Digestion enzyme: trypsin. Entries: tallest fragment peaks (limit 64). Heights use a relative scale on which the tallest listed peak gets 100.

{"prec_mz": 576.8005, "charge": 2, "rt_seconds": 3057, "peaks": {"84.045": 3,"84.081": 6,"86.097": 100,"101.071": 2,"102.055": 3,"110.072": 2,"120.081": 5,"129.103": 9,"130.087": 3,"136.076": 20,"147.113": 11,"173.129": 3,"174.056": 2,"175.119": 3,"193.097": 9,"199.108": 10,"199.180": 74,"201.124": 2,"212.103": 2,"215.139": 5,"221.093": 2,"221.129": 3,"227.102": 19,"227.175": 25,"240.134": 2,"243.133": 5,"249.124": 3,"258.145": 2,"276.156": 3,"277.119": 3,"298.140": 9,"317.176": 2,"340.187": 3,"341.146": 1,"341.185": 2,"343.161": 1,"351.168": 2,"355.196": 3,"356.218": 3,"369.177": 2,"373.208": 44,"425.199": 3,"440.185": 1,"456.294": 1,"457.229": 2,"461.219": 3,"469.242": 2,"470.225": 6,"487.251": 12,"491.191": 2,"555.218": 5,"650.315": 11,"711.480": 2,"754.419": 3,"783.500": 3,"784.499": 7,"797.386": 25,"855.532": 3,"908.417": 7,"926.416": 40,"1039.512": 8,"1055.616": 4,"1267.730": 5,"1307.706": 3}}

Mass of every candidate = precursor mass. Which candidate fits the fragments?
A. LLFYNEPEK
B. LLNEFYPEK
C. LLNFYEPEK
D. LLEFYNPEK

Option D.

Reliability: confident
Identified fragments: 147.113 -> y1 | 276.156 -> y2 | 373.208 -> y3 | 487.251 -> y4 | 650.315 -> y5 | 797.386 -> y6 | 1039.512 -> y8 | 227.175 -> b2 | 356.218 -> b3 | 129.103 -> y1-H2O | 130.087 -> y1-NH3 | 258.145 -> y2-H2O | 355.196 -> y3-H2O | 469.242 -> y4-H2O | 470.225 -> y4-NH3 | 908.417 -> y7-H2O | 199.180 -> a2 | 199.108 -> PE-CO internal | 212.103 -> NP internal | 215.139 -> LE-CO internal | 227.102 -> PE internal | 243.133 -> LE internal | 249.124 -> EF-CO internal | 277.119 -> EF internal | 341.146 -> NPE internal | 440.185 -> EFY internal | 84.045 -> imm E-H2O | 84.081 -> imm K-NH3 | 86.097 -> imm L/I | 102.055 -> imm E | 120.081 -> imm F | 136.076 -> imm Y